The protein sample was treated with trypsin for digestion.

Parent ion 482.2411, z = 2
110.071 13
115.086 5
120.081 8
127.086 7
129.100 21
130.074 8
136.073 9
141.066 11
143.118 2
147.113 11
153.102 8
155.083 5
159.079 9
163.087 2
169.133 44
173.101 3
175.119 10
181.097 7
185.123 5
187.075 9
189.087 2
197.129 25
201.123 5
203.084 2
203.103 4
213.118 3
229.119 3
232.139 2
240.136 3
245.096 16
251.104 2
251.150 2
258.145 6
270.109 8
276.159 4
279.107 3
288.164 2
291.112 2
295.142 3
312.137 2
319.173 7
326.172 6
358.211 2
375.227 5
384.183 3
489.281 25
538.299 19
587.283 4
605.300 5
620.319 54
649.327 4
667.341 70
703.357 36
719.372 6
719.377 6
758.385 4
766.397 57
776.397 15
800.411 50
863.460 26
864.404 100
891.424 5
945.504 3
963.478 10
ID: VPM[Oxidation]MGISGR
Chance of being right: 98%
Close rivals: none
Chemical formula: C39H70N12O12S2 | Theoretical neutral mass: 962.4678 Da | Precursor error: -0.1 ppm | Intensity explained: 46% | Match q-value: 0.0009 | Neutral mass: 962.468 Da | Stretches of unproven order: G5-I6
Peak labels:
110.071 13 n/a
115.086 5 n/a
120.081 8 n/a
127.086 7 n/a
129.100 21 n/a
130.074 8 n/a
136.073 9 n/a
141.066 11 n/a
143.118 2 n/a
147.113 11 n/a
153.102 8 n/a
155.083 5 n/a
159.079 9 n/a
163.087 2 n/a
169.133 44 a(2)
173.101 3 n/a
175.119 10 y(1)
181.097 7 n/a
185.123 5 n/a
187.075 9 n/a
189.087 2 n/a
197.129 25 b(2)
201.123 5 n/a
203.084 2 n/a
203.103 4 n/a
213.118 3 n/a
229.119 3 n/a
232.139 2 y(2)
240.136 3 int GIS-H2O
245.096 16 n/a
251.104 2 n/a
251.150 2 n/a
258.145 6 int GIS
270.109 8 n/a
276.159 4 n/a
279.107 3 n/a
288.164 2 n/a
291.112 2 n/a
295.142 3 n/a
312.137 2 n/a
319.173 7 y(3)
326.172 6 n/a
358.211 2 n/a
375.227 5 n/a
384.183 3 y(7)^2+
489.281 25 y(5)
538.299 19 n/a
587.283 4 n/a
605.300 5 n/a
620.319 54 y(6)
649.327 4 n/a
667.341 70 n/a
703.357 36 y(7)-CH4SO
719.372 6 n/a
719.377 6 n/a
758.385 4 n/a
766.397 57 n/a
776.397 15 n/a
800.411 50 y(8)-CH4SO
863.460 26 n/a
864.404 100 y(8)
891.424 5 n/a
945.504 3 n/a
963.478 10 p